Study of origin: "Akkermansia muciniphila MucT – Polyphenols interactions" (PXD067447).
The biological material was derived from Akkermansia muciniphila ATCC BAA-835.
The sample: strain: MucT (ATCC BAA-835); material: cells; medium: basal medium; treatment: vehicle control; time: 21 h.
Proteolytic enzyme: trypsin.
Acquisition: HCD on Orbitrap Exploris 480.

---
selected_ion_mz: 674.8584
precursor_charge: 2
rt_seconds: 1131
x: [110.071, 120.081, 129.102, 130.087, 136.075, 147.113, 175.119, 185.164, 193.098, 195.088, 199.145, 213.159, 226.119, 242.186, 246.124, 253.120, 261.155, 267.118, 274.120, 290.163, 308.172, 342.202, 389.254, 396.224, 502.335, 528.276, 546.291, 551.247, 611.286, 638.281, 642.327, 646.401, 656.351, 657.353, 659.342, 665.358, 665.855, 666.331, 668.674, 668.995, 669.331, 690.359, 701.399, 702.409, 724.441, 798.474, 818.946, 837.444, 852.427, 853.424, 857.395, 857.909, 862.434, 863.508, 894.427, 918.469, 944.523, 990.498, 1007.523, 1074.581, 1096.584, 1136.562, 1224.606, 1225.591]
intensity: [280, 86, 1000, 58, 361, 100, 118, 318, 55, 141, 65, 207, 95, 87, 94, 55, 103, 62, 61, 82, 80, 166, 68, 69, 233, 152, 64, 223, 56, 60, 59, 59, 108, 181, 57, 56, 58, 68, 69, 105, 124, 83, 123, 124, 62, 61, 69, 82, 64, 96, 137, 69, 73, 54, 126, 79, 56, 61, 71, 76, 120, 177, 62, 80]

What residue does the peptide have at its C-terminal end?
Alanine, A.

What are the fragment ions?
253.120  y2 +YA
551.247  y6
638.281  y7 +S
894.427  y9 +KQ
1007.523  y10 +I
1136.562  y11 +E
213.159  b2 +IV
342.202  b3 +E
798.474  b7
1096.584  b11
990.498  y10-NH3
185.164  a2
665.855  precursor-H2O++
136.075  Imm-Y

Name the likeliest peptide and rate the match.
IVEIKQSPGSGYA [99%]

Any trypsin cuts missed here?
Number missed: 1, directly after K5.

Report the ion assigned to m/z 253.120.
The signal at m/z 253.120 corresponds to y2, namely the last 2 residues (YA), charge 1+.

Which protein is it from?
Oxaloacetate decarboxylase gamma chain (Amuc_0202, B2UM97), residues 121 to 133.

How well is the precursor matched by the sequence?
A theoretical m/z of 674.8590 puts the error at -0.9 ppm.